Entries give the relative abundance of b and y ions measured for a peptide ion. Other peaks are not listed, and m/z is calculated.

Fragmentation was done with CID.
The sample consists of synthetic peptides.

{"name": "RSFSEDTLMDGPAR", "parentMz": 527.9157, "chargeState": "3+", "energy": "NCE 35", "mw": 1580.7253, "mz": [515.257, 591.758, 646.298, 468.725, 400.230, 936.442, 620.269, 323.652, 823.358, 343.209, 534.245, 412.183, 380.195, 669.803, 704.314, 668.796, 759.382, 244.140, 430.718, 478.241, 488.232, 596.269, 607.283, 722.310, 175.119, 200.619, 361.659, 391.209, 713.319, 239.624, 246.156, 258.132, 304.145, 860.429], "intensity": [1.000, 0.903, 0.882, 0.720, 0.559, 0.419, 0.387, 0.355, 0.247, 0.204, 0.183, 0.151, 0.118, 0.086, 0.086, 0.075, 0.054, 0.043, 0.043, 0.043, 0.043, 0.043, 0.043, 0.043, 0.032, 0.032, 0.032, 0.021, 0.021, 0.011, 0.011, 0.011, 0.011, 0.011], "label": ["y(5)", "b(10)(2+)", "y(6)", "b(8)(2+)", "y(4)", "b(8)", "b(11)(2+)", "y(6)(2+)", "b(7)", "y(3)", "b(9)(2+)", "b(7)(2+)", "y(7)(2+)", "y(12)(2+)", "b(13)(2+)", "b(12)(2+)", "y(7)", "b(2)", "y(8)(2+)", "b(4)", "y(9)(2+)", "y(11)(2+)", "b(5)", "b(6)", "y(1)", "y(4)(2+)", "b(6)(2+)", "b(3)", "y(13)(2+)", "b(4)(2+)", "y(2)", "y(5)(2+)", "b(5)(2+)", "y(8)"]}

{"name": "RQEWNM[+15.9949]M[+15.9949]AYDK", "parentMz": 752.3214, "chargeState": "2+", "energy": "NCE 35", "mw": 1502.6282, "mz": [1242.503, 1357.530, 414.210, 1079.440], "intensity": [1.000, 1.000, 0.500, 0.500], "label": ["b(9)", "b(10)", "b(3)", "b(8)"]}

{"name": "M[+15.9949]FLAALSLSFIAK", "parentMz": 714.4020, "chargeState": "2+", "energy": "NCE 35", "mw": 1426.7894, "mz": [765.451, 678.419, 1020.609, 949.572, 663.353, 408.195, 878.535, 565.334, 750.385, 950.502, 1133.693, 550.269, 479.232, 478.302, 1210.654, 1281.691, 295.111, 863.470, 567.350, 218.150, 331.234, 339.713, 510.808, 1097.570, 383.229, 1280.761], "intensity": [1.000, 0.824, 0.804, 0.765, 0.549, 0.490, 0.451, 0.373, 0.353, 0.333, 0.333, 0.314, 0.274, 0.235, 0.157, 0.157, 0.137, 0.137, 0.078, 0.039, 0.039, 0.039, 0.039, 0.039, 0.020, 0.020], "label": ["y(7)", "y(6)", "y(10)", "y(9)", "b(6)", "b(3)", "y(8)", "y(5)", "b(7)", "b(9)", "y(11)", "b(5)", "b(4)", "y(4)", "b(11)", "b(12)", "b(2)", "b(8)", "y(11)(2+)", "y(2)", "y(3)", "y(6)(2+)", "y(10)(2+)", "b(10)", "y(7)(2+)", "y(12)"]}

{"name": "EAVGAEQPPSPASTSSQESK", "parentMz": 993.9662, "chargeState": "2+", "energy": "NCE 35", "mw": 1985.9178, "mz": [1302.617, 685.315, 1021.480, 893.926, 1205.564, 844.392, 1430.676, 651.812, 853.390, 966.453, 665.310, 1559.718, 557.257, 578.278, 766.358, 1108.512, 1134.543, 357.177, 428.214, 782.368, 1322.622], "intensity": [1.000, 0.190, 0.140, 0.070, 0.070, 0.060, 0.060, 0.050, 0.050, 0.050, 0.030, 0.030, 0.020, 0.020, 0.020, 0.020, 0.020, 0.010, 0.010, 0.010, 0.010], "label": ["y(13)", "b(7)", "y(10)", "y(18)(2+)", "y(12)", "y(17)(2+)", "y(14)", "y(13)(2+)", "y(8)", "b(10)", "y(6)", "y(15)", "b(6)", "y(5)", "y(7)", "y(11)", "b(12)", "b(4)", "b(5)", "b(8)", "b(14)"]}

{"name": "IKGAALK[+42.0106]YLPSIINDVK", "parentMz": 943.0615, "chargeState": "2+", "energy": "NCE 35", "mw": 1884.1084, "mz": [885.504, 1000.619, 886.519, 1161.651, 887.535, 998.588, 724.472, 1331.757, 1639.942, 554.366, 820.475, 1444.841, 588.335, 1410.872, 441.282, 475.251, 1297.788, 1643.937, 870.009, 1515.878, 788.451, 701.419, 822.472, 370.245, 499.798, 722.924, 793.961, 1097.672, 1184.704, 1524.915, 1739.010, 361.208, 592.856, 649.398, 705.940, 758.443, 1586.915], "intensity": [1.000, 0.660, 0.610, 0.520, 0.390, 0.340, 0.330, 0.220, 0.110, 0.100, 0.100, 0.100, 0.090, 0.080, 0.070, 0.070, 0.070, 0.070, 0.060, 0.060, 0.050, 0.030, 0.030, 0.020, 0.020, 0.020, 0.020, 0.020, 0.020, 0.020, 0.020, 0.010, 0.010, 0.010, 0.010, 0.010, 0.010], "label": ["y(8)", "b(9)", "y(16)(2+)", "y(10)", "b(8)", "y(9)", "b(7)", "y(11)", "b(15)", "b(6)", "b(15)(2+)", "y(12)", "y(5)", "b(13)", "b(5)", "y(4)", "b(12)", "y(15)", "b(16)(2+)", "y(13)", "y(7)", "y(6)", "y(15)(2+)", "b(4)", "y(9)(2+)", "y(12)(2+)", "y(14)(2+)", "b(10)", "b(11)", "b(14)", "b(16)", "y(3)", "b(11)(2+)", "b(12)(2+)", "b(13)(2+)", "y(13)(2+)", "y(14)"]}

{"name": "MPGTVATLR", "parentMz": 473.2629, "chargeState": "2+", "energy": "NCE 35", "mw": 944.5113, "mz": [407.743, 717.425, 814.478, 460.288, 559.356, 389.251, 660.404, 387.170, 229.101, 486.238, 286.122, 288.203, 557.275, 175.119], "intensity": [1.000, 0.350, 0.350, 0.240, 0.210, 0.070, 0.070, 0.060, 0.050, 0.050, 0.030, 0.020, 0.020, 0.010], "label": ["y(8)(2+)", "y(7)", "y(8)", "y(4)", "y(5)", "y(3)", "y(6)", "b(4)", "b(2)", "b(5)", "b(3)", "y(2)", "b(6)", "y(1)"]}